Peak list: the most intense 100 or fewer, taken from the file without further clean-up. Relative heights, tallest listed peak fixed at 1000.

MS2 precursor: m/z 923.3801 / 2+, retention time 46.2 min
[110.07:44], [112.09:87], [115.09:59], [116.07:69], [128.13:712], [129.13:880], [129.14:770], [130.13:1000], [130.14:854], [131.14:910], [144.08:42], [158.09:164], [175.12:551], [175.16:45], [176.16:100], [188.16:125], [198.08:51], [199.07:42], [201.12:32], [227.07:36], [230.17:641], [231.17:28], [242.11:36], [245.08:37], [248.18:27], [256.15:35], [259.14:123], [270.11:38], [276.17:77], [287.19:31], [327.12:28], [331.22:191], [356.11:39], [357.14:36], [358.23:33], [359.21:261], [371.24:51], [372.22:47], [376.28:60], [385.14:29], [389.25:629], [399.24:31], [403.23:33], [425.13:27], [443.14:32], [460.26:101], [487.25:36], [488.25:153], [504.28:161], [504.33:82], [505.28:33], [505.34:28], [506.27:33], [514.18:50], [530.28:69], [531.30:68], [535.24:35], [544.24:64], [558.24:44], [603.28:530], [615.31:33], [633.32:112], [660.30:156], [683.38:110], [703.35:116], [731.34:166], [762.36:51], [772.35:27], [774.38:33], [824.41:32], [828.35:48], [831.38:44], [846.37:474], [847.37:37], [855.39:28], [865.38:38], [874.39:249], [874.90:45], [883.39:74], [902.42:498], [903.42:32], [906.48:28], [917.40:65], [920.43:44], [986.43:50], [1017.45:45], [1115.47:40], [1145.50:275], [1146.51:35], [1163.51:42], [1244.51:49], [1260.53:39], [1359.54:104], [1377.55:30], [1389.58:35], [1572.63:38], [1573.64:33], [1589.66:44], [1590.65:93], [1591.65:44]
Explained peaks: immonium R-NH3 = 112.09 | tag reporter = 128.13 | tag reporter = 129.13 | tag reporter = 129.14 | tag reporter = 130.13 | tag reporter = 130.14 | tag reporter = 131.14 | y1-NH3 = 158.09 | y1 = 175.12 | internal ED-H2O = 227.07 | intact tag = 230.17 | intact tag 13C = 231.17 | internal ED = 245.08 | y2-NH3 = 259.14 | y2 = 276.17 | a1 = 331.22 | b1 = 359.21 | y3-H2O = 371.24 | y3-NH3 = 372.22 | y3 = 389.25 | a2 = 460.26 | y4-NH3 = 487.25 | b2 = 488.25 | y4 = 504.28 | y4 13C = 505.28 | b3 = 603.28 | y5-H2O = 615.31 | y5 = 633.32 | b4 = 660.30 | a5 = 703.35 | b5 = 731.34 | y6 = 762.36 | b6-H2O = 828.35 | y7-H3PO4 = 831.38 | b6 = 846.37 | b6 13C = 847.37 | p-H3PO4^2 = 874.39 | p-H3PO4^2 13C = 874.90 | y8-H3PO4 = 902.42 | y8-H3PO4 13C = 903.42 | b7 = 917.40 | b8-H3PO4 = 986.43 | y9-H3PO4 = 1017.45 | b9-H3PO4 = 1115.47 | y11-H3PO4 = 1145.50 | y11-H3PO4 13C = 1146.51 | b10-H3PO4 = 1244.51 | y12-H3PO4 = 1260.53 | b11-H3PO4 = 1359.54 | y13-H3PO4 = 1389.58
Possible sequences: {"(tmt)-EEDGADAS(ph)EEDLTR": "almost certain, 99%"}
Calculated monoisotopic mass: 1844.7516 Da
Cleavages seen: 13 of 13
Taxon: Homo sapiens
Observed mass: 1844.746 Da

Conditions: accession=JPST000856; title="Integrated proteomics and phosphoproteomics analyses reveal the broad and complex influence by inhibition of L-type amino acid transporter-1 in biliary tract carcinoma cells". The material is from Homo sapiens. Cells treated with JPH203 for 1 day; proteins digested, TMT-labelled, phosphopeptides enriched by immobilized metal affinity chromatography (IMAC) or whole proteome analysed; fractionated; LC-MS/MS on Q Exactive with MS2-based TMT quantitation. Sample details: strain: KKU-100; material: biliary tract cancer cells; extract: IMAC phosphopeptide enrichment. Proteolysis: trypsin. Instrument | Q Exactive.